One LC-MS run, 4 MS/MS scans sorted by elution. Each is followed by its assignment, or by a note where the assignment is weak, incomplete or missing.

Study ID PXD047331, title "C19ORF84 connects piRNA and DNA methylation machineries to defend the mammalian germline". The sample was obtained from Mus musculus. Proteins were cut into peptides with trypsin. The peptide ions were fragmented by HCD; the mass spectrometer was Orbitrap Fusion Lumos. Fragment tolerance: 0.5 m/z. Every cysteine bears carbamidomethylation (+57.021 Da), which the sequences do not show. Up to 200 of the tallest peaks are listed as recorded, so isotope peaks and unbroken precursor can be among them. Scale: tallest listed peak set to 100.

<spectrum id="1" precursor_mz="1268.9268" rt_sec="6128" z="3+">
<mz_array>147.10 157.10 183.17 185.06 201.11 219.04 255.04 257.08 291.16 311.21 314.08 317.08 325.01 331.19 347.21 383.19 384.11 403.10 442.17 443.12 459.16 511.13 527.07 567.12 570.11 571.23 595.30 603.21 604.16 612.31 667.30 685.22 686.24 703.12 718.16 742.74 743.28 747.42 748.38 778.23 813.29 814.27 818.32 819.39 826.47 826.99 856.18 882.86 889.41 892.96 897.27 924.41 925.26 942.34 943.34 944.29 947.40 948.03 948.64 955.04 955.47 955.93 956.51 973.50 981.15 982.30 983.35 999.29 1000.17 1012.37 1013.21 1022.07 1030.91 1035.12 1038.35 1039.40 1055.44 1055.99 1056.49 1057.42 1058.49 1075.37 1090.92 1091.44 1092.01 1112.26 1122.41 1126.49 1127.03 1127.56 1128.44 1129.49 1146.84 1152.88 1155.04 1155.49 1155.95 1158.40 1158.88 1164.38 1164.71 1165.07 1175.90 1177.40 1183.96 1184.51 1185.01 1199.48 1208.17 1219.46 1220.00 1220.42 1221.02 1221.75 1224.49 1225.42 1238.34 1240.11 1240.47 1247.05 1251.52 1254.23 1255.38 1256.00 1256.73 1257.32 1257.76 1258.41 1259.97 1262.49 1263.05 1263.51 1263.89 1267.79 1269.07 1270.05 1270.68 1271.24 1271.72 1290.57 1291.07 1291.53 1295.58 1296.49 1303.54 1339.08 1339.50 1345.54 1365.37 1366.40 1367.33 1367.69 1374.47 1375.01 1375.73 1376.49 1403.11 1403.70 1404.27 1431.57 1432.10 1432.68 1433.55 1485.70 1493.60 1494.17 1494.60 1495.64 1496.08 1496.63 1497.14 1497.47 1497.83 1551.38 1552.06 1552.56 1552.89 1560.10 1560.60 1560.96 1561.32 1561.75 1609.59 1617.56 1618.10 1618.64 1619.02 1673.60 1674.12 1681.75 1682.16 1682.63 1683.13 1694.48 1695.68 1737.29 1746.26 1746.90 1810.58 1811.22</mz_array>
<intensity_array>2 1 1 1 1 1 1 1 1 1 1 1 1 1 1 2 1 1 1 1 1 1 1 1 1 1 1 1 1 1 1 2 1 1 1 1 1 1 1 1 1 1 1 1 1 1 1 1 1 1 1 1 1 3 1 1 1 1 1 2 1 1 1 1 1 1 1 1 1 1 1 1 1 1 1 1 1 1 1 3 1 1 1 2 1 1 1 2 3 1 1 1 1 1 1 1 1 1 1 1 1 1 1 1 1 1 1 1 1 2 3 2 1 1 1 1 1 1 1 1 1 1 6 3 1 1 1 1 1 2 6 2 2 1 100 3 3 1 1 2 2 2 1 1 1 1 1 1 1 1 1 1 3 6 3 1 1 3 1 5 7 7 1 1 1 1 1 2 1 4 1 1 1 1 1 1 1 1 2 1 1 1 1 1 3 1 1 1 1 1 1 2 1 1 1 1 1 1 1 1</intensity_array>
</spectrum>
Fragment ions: 185.06 b2; 314.08 b3; 331.19 y3-H2O; 442.17 b4; 443.12 b4 iso1; 570.11 b5; 571.23 b5 iso1; 685.22 b6; 686.24 b6 iso1; 748.38 y17²⁺; 813.29 b7; 818.32 y8; 819.39 y8 iso1; 826.47 y18²⁺; 889.41 y9; 925.26 b8-NH3; 942.34 b8; 943.34 b8 iso1; 955.04 y32³⁺; 999.29 b9; 1000.17 b9 iso1; 1012.37 y21²⁺; 1038.35 b10-H2O; 1055.99 y22²⁺; 1057.42 y11; 1058.49 y11 iso1; 1091.44 y23²⁺; 1127.03 y24²⁺; 1155.04 b23²⁺; 1164.38 y37³⁺; 1184.51 y25²⁺; 1199.48 y13; 1220.00 y26²⁺; 1224.49 b12; 1225.42 b12 iso1; 1255.38 y27²⁺; 1291.07 y28²⁺; 1295.58 b13; 1303.54 b27²⁺; 1375.01 y30²⁺; 1403.11 y31²⁺; 1432.10 y32²⁺; 1493.60 b32²⁺; 1495.64 y17; 1496.63 y33²⁺; 1552.56 b16; 1560.60 y34²⁺; 1618.10 y35²⁺; 1682.16 y36²⁺; 1746.90 y19-H2O; 1810.58 y38²⁺
Rank 1: SPEQQDQEGGPAAAADAASEELRPGAAAAPAAPAETASSR isolated at M+1
Conf.: high

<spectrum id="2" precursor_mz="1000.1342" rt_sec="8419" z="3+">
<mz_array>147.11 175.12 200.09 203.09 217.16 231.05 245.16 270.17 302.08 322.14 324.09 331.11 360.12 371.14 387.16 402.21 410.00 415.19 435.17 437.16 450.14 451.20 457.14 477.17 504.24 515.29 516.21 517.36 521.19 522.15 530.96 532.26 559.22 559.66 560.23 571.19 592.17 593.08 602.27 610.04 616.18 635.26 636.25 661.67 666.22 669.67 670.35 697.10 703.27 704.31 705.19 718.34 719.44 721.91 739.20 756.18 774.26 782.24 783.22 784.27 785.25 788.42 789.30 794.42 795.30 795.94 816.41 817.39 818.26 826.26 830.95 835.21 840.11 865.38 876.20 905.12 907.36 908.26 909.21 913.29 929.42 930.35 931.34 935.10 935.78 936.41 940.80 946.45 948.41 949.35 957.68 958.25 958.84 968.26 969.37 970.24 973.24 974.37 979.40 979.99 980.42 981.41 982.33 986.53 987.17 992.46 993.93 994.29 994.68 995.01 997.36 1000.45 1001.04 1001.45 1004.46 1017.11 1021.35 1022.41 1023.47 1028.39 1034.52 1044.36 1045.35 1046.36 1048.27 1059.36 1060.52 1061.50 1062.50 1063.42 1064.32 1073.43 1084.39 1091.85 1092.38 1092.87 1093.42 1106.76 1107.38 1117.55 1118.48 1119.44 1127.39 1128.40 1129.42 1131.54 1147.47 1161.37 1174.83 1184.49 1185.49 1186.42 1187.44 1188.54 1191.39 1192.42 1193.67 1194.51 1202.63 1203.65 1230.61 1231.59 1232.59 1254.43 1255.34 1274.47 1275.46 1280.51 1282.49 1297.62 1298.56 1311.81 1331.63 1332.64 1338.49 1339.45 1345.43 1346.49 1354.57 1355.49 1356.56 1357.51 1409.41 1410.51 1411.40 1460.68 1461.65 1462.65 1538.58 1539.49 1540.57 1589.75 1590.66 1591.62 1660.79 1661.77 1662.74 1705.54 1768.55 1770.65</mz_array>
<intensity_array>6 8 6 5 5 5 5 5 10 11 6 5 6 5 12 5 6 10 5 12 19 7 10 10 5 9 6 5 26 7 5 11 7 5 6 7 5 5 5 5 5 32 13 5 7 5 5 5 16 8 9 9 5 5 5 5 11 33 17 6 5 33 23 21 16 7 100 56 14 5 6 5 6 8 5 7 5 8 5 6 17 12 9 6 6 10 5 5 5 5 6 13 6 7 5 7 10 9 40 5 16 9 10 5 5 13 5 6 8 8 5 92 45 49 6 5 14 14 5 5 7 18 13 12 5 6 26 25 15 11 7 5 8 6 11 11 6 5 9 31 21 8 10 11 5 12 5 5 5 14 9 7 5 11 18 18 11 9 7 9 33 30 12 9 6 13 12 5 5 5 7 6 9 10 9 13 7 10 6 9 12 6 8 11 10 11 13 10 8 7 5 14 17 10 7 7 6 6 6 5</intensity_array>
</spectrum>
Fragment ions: 175.12 y1; 270.17 b2; 322.14 y2; 415.19 b3-H2O; 450.14 y3; 451.20 y3 iso1; 457.14 b8²⁺; 521.19 y4; 522.15 y4 iso1; 532.26 b4; 635.26 y5; 636.25 y5 iso1; 703.27 b6; 704.31 b6 iso1; 705.19 y11²⁺; 782.24 y6; 783.22 y6 iso1; 788.42 a7; 816.41 b7; 817.39 b7 iso1; 830.95 b15²⁺; 929.42 y7; 930.35 y7 iso1; 1044.36 y8; 1045.35 y8 iso1; 1060.52 b9; 1092.38 y18²⁺; 1117.55 b10; 1118.48 b10 iso1; 1230.61 b11; 1231.59 b11 iso1; 1331.63 b12; 1338.49 y10; 1409.41 y11; 1460.68 b13; 1538.58 y12; 1539.49 y12 iso1; 1589.75 b14; 1590.66 b14 iso1; 1660.79 b15; 1661.77 b15 iso1; 1768.55 y14
Rank 1: RLYVGNIPFGITEEAMM[+31.9898]DFFNAQM[+15.9949]R
Conf.: low
Other candidates: RLYVGNIPFGITEEAM[+31.9898]MDFFNAQM[+15.9949]R (low)
Same sequence; the site is what is uncertain.

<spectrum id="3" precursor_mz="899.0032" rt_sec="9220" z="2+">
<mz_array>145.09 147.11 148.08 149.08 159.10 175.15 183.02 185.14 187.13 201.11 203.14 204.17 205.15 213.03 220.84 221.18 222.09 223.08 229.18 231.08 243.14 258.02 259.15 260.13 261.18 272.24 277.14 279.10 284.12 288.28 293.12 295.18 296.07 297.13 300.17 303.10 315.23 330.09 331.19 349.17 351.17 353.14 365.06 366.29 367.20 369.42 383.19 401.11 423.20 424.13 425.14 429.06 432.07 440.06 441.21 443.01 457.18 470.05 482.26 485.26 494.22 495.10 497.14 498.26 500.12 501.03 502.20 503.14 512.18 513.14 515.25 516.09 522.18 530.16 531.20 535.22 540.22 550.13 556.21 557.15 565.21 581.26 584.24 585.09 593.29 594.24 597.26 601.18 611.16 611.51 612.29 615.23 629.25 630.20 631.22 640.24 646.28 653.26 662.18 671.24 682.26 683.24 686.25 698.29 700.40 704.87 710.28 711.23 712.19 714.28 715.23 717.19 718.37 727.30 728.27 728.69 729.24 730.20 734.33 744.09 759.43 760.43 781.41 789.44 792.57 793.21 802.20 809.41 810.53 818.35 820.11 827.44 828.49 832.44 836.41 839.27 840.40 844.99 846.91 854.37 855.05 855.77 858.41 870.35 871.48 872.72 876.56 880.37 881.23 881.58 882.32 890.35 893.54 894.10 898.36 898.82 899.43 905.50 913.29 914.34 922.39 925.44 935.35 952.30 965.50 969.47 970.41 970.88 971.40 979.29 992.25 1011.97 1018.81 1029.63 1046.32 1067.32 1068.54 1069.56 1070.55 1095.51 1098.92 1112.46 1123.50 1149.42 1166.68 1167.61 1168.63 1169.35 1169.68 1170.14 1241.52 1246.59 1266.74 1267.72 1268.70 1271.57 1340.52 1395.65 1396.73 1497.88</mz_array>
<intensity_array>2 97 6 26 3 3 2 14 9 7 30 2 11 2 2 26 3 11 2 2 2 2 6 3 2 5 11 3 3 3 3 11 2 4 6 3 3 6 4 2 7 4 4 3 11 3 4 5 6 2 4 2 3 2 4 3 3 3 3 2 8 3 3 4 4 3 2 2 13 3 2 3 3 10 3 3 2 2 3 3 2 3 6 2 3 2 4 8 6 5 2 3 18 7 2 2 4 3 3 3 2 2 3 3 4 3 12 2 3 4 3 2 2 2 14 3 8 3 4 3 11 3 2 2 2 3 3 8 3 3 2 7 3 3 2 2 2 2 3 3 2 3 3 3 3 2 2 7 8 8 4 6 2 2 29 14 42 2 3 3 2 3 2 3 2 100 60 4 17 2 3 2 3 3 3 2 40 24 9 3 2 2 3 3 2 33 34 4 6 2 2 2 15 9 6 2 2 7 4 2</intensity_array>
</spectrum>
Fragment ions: 187.13 b2; 300.17 b3; 383.19 b4-H2O; 401.11 b4; 512.18 b5-H2O; 513.14 b5-H2O iso1; 530.16 b5; 531.20 b5 iso1; 629.25 b6; 630.20 b6 iso1; 710.28 b7-H2O; 711.23 b7-H2O iso1; 728.27 b7; 759.43 y6; 760.43 y6 iso1; 809.41 b8-H2O; 810.53 b8-H2O iso1; 827.44 b8; 828.49 b8 iso1; 854.37 y7-H2O; 969.47 y8; 970.41 y8 iso1; 1068.54 y9; 1069.56 y9 iso1; 1167.61 y10; 1266.74 y11; 1267.72 y11 iso1
Rank 1: EGLTEVVVPIPSWLTR isolated at M+1
Conf.: very high

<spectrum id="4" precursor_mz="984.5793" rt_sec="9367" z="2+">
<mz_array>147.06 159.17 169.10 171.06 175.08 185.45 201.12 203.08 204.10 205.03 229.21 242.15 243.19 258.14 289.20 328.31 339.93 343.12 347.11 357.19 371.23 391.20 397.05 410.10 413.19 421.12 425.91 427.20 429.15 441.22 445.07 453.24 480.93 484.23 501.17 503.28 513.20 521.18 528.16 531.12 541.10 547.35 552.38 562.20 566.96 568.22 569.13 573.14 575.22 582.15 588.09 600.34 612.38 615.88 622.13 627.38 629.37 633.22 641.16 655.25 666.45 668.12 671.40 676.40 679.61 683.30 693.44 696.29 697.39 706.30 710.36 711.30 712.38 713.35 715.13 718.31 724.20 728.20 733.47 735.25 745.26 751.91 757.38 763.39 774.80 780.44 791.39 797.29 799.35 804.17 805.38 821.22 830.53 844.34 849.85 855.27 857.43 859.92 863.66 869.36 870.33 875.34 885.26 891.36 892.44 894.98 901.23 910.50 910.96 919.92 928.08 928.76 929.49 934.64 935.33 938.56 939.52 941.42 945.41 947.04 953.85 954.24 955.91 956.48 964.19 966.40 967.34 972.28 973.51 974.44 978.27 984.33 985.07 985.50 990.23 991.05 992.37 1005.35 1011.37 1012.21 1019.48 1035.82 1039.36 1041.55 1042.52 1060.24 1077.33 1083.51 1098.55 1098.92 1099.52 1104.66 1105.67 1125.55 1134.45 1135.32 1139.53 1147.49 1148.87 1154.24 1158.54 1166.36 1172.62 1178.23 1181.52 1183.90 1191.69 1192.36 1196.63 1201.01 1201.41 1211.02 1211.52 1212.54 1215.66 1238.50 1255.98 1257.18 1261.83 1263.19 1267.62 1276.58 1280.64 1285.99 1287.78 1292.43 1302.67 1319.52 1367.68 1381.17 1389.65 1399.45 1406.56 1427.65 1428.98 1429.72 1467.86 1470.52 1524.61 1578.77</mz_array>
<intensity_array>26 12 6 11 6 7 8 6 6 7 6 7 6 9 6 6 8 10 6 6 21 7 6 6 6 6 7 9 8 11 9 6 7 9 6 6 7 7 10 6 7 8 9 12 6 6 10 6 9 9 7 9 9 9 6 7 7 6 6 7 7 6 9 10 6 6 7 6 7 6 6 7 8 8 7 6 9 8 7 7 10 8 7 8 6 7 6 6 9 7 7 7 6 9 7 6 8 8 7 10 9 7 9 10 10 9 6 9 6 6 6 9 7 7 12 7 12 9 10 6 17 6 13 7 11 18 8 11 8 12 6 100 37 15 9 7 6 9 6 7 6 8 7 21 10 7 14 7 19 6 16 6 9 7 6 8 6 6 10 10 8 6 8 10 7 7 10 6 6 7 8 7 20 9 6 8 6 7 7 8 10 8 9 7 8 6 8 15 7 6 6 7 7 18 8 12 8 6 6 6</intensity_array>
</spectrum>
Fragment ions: 175.08 y1; 328.31 b3; 371.23 y3; 441.22 b4; 484.23 y4; 627.38 b6; 712.38 y6; 799.35 y7; 869.36 b8; 1041.55 y9; 1042.52 y9 iso1; 1098.55 y10; 1211.52 y11; 1212.54 y11 iso1; 1427.65 y13
Rank 1: TLLLVSELGLESEVLPVR isolated at M+1
Conf.: high